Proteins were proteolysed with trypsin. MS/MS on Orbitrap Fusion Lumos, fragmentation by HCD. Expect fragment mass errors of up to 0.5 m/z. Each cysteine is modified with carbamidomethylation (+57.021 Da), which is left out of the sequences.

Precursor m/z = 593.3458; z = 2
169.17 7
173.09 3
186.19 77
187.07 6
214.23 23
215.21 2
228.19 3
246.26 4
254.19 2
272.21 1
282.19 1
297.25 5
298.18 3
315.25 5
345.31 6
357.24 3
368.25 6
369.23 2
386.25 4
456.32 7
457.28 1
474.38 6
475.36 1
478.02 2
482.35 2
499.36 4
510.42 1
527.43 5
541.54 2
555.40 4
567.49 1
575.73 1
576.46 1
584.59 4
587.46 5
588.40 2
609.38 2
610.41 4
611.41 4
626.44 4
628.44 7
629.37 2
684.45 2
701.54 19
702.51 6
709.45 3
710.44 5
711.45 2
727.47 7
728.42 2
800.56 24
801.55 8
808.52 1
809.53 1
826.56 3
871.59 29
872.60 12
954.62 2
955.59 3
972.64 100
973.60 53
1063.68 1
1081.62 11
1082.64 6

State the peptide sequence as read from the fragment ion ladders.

The uncharged mass of the precursor at m/z 593.3458 (2+) is 1184.677 Da.

From the C-terminus, the y series, with water plus one proton (19.018) as its origin:
y2 246.26: +227.24 = a gap consistent with A + R, or K/Q + V, or L/I + N
y3 345.31: +99.05 = V
y4 474.38: +129.07 = E
y5 587.46: +113.08 = L/I
y6 701.54: +114.08 = N
y7 800.56: +99.02 = V
y8 871.59: +71.03 = A
y9 972.64: +101.05 = T
From the last y ion to the intact peptide (MH+): 213.04 = a gap consistent with G + R, or N + V

Series: b; read from: N-terminus; start: a proton (1.007):
b2 214.23: +213.22 = a gap consistent with G + R, or N + V
b3 315.25: +101.02 = T
b4 386.25: +71.00 = A

Putting the steps together: {213.22}TAVNLEV{227.24}. This is not a full sequence. L = Leu or Ile.

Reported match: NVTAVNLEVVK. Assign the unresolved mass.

213.22: NV, 213.111 by calculation
227.24: VK, 227.163 by calculation
Whole peptide: calculated 1184.676 Da, measured 1184.677.

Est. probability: 0.99
Explained peaks: 186.19 [a2], 214.23 [b2], 228.19 [y2-H2O], 246.26 [y2], 297.25 [b3-H2O], 315.25 [b3], 345.31 [y3], 368.25 [b4-H2O], 386.25 [b4], 456.32 [y4-H2O], 457.28 [y4-H2O M+1], 474.38 [y4], 475.36 [y4 M+1], 584.59 [p-H2O²⁺], 587.46 [y5], 588.40 [y5 M+1], 701.54 [y6], 702.51 [y6 M+1], 800.56 [y7], 801.55 [y7 M+1], 871.59 [y8], 872.60 [y8 M+1], 955.59 [y9-NH3], 972.64 [y9], 973.60 [y9 M+1]